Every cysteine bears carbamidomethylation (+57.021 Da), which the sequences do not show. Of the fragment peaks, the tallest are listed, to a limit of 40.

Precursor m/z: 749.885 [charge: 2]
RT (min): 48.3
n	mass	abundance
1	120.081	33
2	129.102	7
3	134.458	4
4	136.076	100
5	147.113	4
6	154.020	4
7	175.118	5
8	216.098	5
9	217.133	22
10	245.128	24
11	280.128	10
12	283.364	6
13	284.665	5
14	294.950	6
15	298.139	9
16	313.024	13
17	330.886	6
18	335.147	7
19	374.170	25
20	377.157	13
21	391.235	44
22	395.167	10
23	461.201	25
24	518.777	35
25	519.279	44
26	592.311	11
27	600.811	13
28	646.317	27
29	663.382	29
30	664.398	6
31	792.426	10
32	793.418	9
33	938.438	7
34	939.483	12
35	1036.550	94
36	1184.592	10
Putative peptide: Q(deam)SVFPFESGKPFK [75%]; QSVFPFESGKPFK as its M+1 isotope [20%]
Protein: Galectin-3 (LGALS3, P17931)
Protein's organism: Homo sapiens
Precursor neutral mass: 1497.755 Da
Peaks accounted for under the best match: 147.113 is y1 | 391.235 is y3 | 663.382 is y6 | 792.426 is y7 | 939.483 is y8 | 1036.550 is y9 | 518.777 is y9 2+ | 592.311 is y10 2+ | 129.102 is y1-H2O | 298.139 is b3-H2O | 217.133 is internal FP-CO | 245.128 is internal FP | 374.170 is internal PFE | 461.201 is internal PFES | 646.317 is internal PFESGK | 120.081 is Imm-F | 519.279 is y9 2+ isotope

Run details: In terms of species, the sample is from Homo sapiens. Peptides were produced with trypsin as the protease. Precursor fragmentation: HCD.